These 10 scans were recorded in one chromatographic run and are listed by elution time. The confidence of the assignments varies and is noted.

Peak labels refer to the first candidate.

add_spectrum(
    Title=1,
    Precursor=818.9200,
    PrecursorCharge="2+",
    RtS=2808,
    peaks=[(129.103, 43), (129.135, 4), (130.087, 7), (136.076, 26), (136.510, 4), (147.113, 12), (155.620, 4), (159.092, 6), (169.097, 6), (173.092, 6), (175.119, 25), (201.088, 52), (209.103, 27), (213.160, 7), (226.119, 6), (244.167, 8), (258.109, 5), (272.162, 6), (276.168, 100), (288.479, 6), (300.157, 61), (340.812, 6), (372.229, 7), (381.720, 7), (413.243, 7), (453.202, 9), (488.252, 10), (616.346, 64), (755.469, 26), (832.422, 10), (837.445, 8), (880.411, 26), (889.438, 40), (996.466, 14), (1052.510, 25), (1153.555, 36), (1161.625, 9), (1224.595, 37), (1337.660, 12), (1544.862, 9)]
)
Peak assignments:
175.119: y1+ +R
276.168: y2+ +T
488.252: y4+ +PD
616.346: y5+ +K
832.422: y7+ +TD
889.438: y8+ +G
1052.510: y9+ +Y
1153.555: y10+ +T
1224.595: y11+ +A
1337.660: y12+ +L
201.088: b2+ +AE
300.157: b3+ +V
413.243: b4+ +L
173.092: a2+
272.162: a3+
213.160: int. VL
136.076: Imm-Y
Matches: {"AEVLATYGTDKPDTR": "near certain"}
Order not shown by the fragments: A1-E2, T9-D10, P12-D13

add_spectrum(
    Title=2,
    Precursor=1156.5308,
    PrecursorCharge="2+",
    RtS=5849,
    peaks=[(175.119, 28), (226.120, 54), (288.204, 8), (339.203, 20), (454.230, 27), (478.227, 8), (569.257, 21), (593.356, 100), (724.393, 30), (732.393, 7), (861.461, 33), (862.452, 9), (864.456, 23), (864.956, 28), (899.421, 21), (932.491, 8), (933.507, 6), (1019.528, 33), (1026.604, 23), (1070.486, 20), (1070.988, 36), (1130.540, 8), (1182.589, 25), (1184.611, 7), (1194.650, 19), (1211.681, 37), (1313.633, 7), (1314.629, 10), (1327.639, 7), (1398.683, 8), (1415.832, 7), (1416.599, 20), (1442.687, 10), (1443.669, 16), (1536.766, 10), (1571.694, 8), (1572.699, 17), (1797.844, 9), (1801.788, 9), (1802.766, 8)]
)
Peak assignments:
175.119: y1+ +R
288.204: y2+ +L
593.356: y5+ +PAH
724.393: y6+ +M
861.461: y7+ +H
932.491: y8+ +A
1019.528: y9+ +S
1182.589: y10+ +Y
1313.633: y11+ +M
1442.687: y12+ +E
1801.788: y15+ +DDE
1070.486: y18++ +PQL
226.120: int. PQ
339.203: int. PQL
454.230: int. PQLD
569.257: int. PQLDD
1070.988: y18++ 13C
1314.629: y11+ 13C
Matches: {"TAPQLDDEEMYSAHMPAHLR": "near certain"}
Order not shown by the fragments: T1-A2, P3-L5, D6-E8, P16-H18

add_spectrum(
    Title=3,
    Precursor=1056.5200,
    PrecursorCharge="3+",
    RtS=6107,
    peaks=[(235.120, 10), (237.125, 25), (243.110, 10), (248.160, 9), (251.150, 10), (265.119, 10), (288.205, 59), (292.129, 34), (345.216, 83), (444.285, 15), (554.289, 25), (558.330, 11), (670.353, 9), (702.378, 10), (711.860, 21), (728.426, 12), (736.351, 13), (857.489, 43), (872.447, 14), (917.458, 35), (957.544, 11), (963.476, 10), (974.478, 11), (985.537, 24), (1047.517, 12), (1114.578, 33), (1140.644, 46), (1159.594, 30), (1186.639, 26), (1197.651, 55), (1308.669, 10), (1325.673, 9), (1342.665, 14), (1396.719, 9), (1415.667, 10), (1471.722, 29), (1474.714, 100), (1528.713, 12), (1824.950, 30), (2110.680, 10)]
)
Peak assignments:
248.160: y2+ +TK
345.216: y3+ +P
444.285: y4+ +V
558.330: y5+ +N
728.426: y7+ +GL
857.489: y8+ +E
1140.644: y11+ +PSV
1197.651: y12+ +G
670.353: b6+
872.447: b8+ +TT
985.537: b9+ +L
1114.578: b10+ +E
1342.665: b12+ +NN
1471.722: b13+ +E
736.351: b13++
1528.713: b14+ +G
1308.669: y13-NH3+
957.544: a9+
243.110: int. GGQ
Matches: {"TSRPVETTLENNEGGQEQGPSVEGLNVPTK": "near certain"}
Order not shown by the fragments: T1-E6, G15-Q18, P20-V22, G24-L25, T29-K30

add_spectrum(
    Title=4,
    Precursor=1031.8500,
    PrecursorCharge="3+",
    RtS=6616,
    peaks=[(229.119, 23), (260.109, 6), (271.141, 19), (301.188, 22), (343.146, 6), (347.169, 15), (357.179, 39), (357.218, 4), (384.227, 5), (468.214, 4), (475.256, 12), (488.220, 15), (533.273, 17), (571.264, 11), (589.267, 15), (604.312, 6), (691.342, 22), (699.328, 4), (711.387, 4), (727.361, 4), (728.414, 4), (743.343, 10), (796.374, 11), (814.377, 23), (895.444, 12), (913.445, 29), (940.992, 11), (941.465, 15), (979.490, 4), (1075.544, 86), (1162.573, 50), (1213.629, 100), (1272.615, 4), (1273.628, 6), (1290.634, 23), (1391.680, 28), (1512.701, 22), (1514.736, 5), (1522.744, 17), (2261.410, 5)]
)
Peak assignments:
347.169: y3+ +GDR
533.273: y5+ +SV
604.312: y6+ +A
691.342: y7+ +S
1075.544: y11+
1162.573: y12+ +S
1290.634: y13+ +Q
1391.680: y14+ +T
1522.744: y15+ +M
1272.615: y13-H2O+
1273.628: y13-NH3+
357.179: int. DIQ
488.220: int. DIQM
Matches: {"LLLWFPGARC(cam)DIQMTQSPSSLSASVGDR via the M+1 peak": "likely", "LLLWFPGARC(cam)DIQ(deam)MTQSPSSLSASVGDR": "long shot", "LLLWFPGAR(cit)C(cam)DIQMTQSPSSLSASVGDR": "long shot"}

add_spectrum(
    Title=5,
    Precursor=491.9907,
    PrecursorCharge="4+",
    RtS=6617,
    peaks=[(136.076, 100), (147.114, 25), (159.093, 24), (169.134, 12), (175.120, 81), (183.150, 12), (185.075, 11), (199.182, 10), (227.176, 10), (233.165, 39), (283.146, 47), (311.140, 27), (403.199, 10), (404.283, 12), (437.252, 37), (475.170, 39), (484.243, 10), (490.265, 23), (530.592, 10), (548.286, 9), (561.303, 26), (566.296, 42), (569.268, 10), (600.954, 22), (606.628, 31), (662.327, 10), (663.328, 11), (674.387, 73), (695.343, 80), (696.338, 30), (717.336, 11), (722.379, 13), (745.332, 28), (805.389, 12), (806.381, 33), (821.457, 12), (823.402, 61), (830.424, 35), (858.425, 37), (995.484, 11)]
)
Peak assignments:
175.120: y1+ +R
437.252: y3+ +YV
566.296: y4+ +E
823.402: y6+ +QE
717.336: y10++
530.592: y11+++ +R
606.628: y13+++ +LD
548.286: y4-H2O+
805.389: y6-H2O+
806.381: y6-NH3+
403.199: y6-H2O++
233.165: a2+
283.146: int. YF-CO
311.140: int. YF
136.076: Imm-Y
Matches: {"FLDRYFYHQEEYVR": "near certain"}
Order not shown by the fragments: L2-D3, Y5-H8, Q9-E10, Y12-V13

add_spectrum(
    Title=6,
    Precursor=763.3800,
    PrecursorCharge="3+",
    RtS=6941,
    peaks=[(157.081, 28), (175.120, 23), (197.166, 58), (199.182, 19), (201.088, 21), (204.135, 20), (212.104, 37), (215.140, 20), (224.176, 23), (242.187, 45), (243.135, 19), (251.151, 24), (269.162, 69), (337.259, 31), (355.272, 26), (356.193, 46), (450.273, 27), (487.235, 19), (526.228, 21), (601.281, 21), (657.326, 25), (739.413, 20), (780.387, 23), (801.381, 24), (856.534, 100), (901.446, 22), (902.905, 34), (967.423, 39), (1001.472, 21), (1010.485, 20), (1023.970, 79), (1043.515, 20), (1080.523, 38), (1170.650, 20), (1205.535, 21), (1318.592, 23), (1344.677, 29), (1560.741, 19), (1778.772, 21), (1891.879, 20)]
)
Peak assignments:
269.162: y2+ +IH
356.193: y3+ +S
487.235: y4+ +M
601.281: y5+ +N
902.905: y16++
967.423: y17++ +E
1023.970: y18++ +L
1080.523: y19++ +L
242.187: b2+ +KL
355.272: b3+ +L
780.387: b14++
901.446: b16++ +QN
1010.485: b18++ +MS
251.151: y2-H2O+
224.176: b2-H2O+
337.259: b3-H2O+
1001.472: b18-H2O++
215.140: int. LE-CO
243.135: int. LE
Matches: {"KLLEGEESRLESGMQNMSIH": "very likely"}
Order not shown by the fragments: G5-M14, I19-H20

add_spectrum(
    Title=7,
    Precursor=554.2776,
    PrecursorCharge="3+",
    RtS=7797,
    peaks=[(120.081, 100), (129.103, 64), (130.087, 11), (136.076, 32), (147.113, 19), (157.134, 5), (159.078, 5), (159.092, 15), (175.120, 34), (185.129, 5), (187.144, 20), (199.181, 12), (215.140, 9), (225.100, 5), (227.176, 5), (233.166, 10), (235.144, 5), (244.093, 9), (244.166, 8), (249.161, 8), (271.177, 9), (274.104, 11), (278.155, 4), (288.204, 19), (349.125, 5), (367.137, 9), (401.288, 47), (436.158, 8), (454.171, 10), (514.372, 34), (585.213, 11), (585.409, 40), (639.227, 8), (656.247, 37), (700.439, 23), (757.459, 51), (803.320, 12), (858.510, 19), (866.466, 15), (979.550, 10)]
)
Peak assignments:
175.120: y1+ +R
288.204: y2+ +I
401.288: y3+ +L
514.372: y4+ +L
585.409: y5+ +A
700.439: y6+ +D
757.459: y7+ +G
858.510: y8+ +T
367.137: b3+ +NDH
454.171: b4+ +S
585.213: b5+ +M
656.247: b6+ +A
803.320: b7+ +F
271.177: y2-NH3+
349.125: b3-H2O+
436.158: b4-H2O+
639.227: b6-NH3+
157.134: int. AL-CO
159.078: int. TG
185.129: int. AL
199.181: int. LL-CO
225.100: int. HS
227.176: int. LL
244.093: int. GDA
274.104: int. TGD
120.081: Imm-F
Matches: {"NDHSMAFTGDALLIR": "near certain"}
Order not shown by the fragments: N1-H3

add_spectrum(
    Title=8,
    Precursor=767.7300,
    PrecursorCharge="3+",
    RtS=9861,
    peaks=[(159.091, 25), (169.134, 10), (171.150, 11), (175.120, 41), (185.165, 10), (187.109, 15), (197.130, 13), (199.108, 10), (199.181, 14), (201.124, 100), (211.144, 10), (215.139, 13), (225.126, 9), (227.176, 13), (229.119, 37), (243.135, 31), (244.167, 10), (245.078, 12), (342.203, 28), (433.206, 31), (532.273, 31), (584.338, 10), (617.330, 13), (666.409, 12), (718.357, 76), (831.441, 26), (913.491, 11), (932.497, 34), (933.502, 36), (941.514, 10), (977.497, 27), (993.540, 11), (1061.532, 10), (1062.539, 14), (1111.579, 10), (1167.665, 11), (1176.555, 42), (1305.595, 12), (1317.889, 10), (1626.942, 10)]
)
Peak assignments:
175.120: y1+ +R
433.206: y3+ +EE
532.273: y4+ +V
718.357: y5+ +W
831.441: y6+ +L
932.497: y7+ +T
1061.532: y8+ +E
1176.555: y9+ +D
1305.595: y10+ +E
159.091: Imm-W
933.502: y7+ 13C
Matches: {"(ac)-KLQISRDLEDETLWVEER": "near certain"}
Order not shown by the fragments: K1-L8

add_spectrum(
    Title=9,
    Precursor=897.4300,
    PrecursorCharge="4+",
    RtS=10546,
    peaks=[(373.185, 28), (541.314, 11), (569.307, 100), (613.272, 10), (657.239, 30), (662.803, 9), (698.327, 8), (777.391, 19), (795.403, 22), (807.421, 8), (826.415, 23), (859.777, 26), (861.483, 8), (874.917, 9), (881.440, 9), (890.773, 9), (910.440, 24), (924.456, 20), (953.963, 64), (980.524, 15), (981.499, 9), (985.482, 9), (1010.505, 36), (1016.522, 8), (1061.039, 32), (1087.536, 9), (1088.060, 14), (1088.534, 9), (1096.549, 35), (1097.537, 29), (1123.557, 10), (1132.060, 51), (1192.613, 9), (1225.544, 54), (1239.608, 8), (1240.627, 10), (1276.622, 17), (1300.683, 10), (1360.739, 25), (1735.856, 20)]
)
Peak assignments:
1088.534: y8+
874.917: y14++
910.440: y15++ +A
953.963: y16++ +S
1010.505: y17++ +I
1061.039: y18++ +T
1096.549: y19++ +A
1132.060: y20++ +A
826.415: y22+++ +DV
373.185: b3+ +RTD
569.307: b5+ +PV
795.403: b7+ +PE
924.456: b8+ +E
1225.544: b11+ +GED
613.272: b11++
662.803: b12++ +V
698.327: b13++ +A
1087.536: y19-H2O++
1123.557: y20-NH3++
777.391: b7-H2O+
541.314: a5+
657.239: int. PEEGED
Matches: {"RTDPVPEEGEDVAATISATETLSEEEQEELRR": "very likely"}
Order not shown by the fragments: R1-D3, P4-V5, P6-E7, G9-E10, T19-E24, E25-R32

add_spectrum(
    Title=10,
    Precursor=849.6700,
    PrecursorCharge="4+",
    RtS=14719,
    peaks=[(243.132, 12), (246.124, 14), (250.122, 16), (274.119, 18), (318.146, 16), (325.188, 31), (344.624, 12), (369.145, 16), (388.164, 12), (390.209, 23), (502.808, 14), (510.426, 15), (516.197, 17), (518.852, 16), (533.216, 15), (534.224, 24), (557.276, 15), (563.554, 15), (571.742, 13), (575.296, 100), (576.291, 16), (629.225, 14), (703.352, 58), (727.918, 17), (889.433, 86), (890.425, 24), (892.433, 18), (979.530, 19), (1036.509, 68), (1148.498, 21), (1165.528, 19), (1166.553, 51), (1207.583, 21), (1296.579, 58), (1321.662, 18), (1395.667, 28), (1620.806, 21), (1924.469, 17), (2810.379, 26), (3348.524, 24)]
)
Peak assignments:
390.209: y3+ +TNR
575.296: y5+ +GQ
703.352: y6+ +Q
889.433: y7+ +W
1036.509: y8+ +F
1165.528: y9+ +E
1296.579: y10+ +M
1395.667: y11+ +V
892.433: y14++ +YPQ
557.276: y5-H2O+
1148.498: y9-NH3+
246.124: int. SW-CO
274.119: int. SW
325.188: int. PQV
388.164: int. SWGG
Matches: {"(carb)-QEVPKPKSWGGYVLYPQVMEFWQGQTNR": "very likely"}
Order not shown by the fragments: Q1-L14, Y15-Q17, G24-Q25, T26-R28

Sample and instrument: The sample was taken from Homo sapiens. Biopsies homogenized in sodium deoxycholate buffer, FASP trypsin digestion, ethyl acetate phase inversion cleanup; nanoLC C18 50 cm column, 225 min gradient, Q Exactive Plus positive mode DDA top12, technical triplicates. Sample details: material: colon mucosa biopsy (sigmoid); clinical group: ulcerative colitis (non-inflamed tissue); method: nanoLC C18, Q Exactive Plus, positive DDA, label-free. Ion dissociation was performed by HCD.